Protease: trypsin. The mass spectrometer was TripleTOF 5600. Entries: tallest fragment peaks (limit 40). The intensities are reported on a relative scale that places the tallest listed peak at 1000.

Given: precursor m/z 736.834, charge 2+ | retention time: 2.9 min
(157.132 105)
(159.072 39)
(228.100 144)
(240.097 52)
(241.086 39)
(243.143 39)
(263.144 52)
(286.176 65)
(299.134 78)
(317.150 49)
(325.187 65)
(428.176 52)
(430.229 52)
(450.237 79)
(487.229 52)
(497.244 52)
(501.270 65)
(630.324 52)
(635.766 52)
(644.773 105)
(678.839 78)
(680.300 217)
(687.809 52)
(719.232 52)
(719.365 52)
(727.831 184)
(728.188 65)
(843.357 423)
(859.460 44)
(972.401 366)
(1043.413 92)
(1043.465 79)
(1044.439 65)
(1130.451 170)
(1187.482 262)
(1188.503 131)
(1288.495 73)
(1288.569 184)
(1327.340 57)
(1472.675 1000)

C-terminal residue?
The residue is arginine (R).

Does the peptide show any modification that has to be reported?
No.

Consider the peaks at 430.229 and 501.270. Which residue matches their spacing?
Delta = 71.041; match: alanine (A) (residue mass 71.037).

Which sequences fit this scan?
AITGSAEYDDQFR
Match probability: 0.99

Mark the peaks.
157.13 [a2]; 286.18 [b3]; 325.19 [b4-H2O]; 430.23 [b5]; 450.24 [y3]; 501.27 [b6]; 635.77 [y11-H2O(2+)]; 644.77 [y11(2+)]; 680.30 [y5]; 727.83 [precursor-H2O(2+)]; 843.36 [y6]; 972.40 [y7]; 1187.48 [y10]; 1288.57 [y11]

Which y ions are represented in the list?
y3, y5, y6, y7, y10 and y11.

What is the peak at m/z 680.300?
The m/z 680.300 peak is y5, meaning the last 5 residues (DDQFR), charge 1+.